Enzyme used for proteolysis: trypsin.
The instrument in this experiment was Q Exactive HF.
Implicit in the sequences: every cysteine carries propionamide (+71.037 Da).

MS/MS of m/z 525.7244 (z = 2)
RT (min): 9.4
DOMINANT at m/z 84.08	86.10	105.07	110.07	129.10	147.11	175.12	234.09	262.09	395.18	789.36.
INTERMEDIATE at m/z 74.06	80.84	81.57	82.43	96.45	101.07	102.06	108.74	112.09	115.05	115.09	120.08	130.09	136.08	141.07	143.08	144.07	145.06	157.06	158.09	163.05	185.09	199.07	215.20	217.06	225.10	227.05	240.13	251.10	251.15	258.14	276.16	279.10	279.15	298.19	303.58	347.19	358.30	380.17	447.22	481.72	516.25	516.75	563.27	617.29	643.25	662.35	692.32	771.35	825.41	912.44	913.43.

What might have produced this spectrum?
1. SCPETDAEK	99%

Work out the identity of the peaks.
74.06  T immonium
84.08  K-NH3 immonium
102.06  E immonium
129.10  y1-H2O
130.09  y1-NH3
147.11  y1
234.09  a2
258.14  y2-H2O
262.09  b2
276.16  y2
347.19  y3
395.18  y7^2
563.27  y5
643.25  internal PETDAE
771.35  y7-H2O
789.36  y7